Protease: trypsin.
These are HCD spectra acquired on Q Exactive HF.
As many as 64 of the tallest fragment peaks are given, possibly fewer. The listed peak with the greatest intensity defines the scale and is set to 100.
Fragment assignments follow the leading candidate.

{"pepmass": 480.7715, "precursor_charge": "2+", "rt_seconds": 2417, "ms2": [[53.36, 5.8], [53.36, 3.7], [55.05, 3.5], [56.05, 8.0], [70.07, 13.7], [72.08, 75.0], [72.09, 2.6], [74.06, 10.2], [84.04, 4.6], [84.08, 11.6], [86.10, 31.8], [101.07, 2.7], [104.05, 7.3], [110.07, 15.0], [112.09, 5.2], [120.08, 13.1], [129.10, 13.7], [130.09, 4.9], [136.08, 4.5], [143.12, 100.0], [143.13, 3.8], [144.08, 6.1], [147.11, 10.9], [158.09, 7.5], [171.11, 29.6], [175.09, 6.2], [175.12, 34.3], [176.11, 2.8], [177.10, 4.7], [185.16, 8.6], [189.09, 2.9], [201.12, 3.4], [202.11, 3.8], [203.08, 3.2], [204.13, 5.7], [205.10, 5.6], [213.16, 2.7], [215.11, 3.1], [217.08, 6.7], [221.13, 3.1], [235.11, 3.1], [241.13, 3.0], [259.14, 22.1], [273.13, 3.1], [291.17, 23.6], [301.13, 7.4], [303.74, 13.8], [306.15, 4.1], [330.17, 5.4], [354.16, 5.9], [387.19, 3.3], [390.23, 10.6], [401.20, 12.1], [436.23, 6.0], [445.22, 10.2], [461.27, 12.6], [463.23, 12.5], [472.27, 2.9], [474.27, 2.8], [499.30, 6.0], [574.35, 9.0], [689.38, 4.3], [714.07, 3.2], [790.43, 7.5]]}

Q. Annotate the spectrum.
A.
72.08: V immonium
74.06: T immonium
84.08: K-NH3 immonium
86.10: L/I immonium
129.10: y1-H2O
130.09: y1-NH3
143.12: a2
147.11: y1
171.11: b2
189.09: int TD-CO
201.12: int VT
204.13: y2
217.08: int TD
291.17: y3
330.17: int TDL
387.19: b4
390.23: y4
401.20: int TDLA
461.27: y5
574.35: y6
689.38: y7
790.43: y8

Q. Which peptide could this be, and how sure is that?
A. AVTDLAVSGK
Probability correct: 0.99
Also possible: none in contention